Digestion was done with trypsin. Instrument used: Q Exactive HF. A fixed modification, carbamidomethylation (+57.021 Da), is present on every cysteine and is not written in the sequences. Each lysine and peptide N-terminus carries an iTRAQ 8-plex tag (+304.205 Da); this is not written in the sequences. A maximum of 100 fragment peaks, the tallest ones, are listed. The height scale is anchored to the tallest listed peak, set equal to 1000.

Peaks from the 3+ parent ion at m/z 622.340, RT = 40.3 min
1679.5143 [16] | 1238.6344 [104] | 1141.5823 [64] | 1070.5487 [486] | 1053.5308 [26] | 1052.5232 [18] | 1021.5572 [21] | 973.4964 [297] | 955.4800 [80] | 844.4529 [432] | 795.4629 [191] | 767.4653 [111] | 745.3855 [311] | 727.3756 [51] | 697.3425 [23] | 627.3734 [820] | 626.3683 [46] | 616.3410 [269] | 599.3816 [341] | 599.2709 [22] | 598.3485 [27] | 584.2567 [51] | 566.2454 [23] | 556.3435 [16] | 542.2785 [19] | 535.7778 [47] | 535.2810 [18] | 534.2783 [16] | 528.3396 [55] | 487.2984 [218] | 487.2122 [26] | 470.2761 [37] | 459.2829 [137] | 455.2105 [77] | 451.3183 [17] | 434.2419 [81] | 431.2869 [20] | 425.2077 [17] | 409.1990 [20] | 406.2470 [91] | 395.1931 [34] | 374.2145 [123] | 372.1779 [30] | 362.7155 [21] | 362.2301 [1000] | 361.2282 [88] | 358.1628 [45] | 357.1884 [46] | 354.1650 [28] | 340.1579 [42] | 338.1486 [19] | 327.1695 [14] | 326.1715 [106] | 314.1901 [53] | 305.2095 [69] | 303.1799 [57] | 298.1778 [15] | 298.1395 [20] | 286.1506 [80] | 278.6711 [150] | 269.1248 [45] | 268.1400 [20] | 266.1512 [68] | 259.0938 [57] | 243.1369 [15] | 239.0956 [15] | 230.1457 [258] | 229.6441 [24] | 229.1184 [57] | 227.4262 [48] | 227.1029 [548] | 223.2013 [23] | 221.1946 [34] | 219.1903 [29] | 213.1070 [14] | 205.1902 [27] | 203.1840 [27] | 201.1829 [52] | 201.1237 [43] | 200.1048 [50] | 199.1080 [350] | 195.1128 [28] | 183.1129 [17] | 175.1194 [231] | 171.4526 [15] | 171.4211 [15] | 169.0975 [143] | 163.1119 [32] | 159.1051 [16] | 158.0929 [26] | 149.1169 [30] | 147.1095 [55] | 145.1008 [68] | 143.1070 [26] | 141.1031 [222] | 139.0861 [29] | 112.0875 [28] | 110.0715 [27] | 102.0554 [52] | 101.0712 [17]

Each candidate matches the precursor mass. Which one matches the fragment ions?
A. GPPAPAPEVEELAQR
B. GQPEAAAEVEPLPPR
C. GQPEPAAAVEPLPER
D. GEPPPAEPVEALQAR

A, sequence GPPAPAPEVEELAQR.

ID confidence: 99%
Assignments: 101.07 immonium Q, 102.06 immonium E, 112.09 immonium R-17, 141.10 int. PA-28, 158.09 y1-17, 169.10 int. PA, 175.12 y1, 195.11 int. PP, 199.11 int. PE-28, 200.10 int. AQ, 201.12 int. EV-28, 227.10 int. PE, 229.12 int. EV, 259.09 int. EE, 266.15 int. PPA, 286.15 y2-17, 298.14 int. APE, 303.18 y2, 326.17 int. PEV, 354.17 int. EEL-18, 357.19 y3-17, 358.16 int. EVE, 362.23 b1, 372.18 int. EEL, 374.21 y3, 395.19 int. PAPE, 431.29 a2, 434.24 int. PPAPA, 455.21 int. PEVE, 459.28 b2, 470.28 y4-17, 487.30 y4, 528.34 a3, 535.78 y9^2+, 556.34 b3, 584.26 int. PEVEE, 599.38 a4, 616.34 y5, 627.37 b4, 697.34 int. PEVEEL, 727.38 y6-18, 745.39 y6, 795.46 b6, 844.45 y7, 955.48 y8-18, 973.50 y8, 1021.56 b8, 1052.52 y9-18, 1053.53 y9-17, 1070.55 y9, 1141.58 y10, 1238.63 y11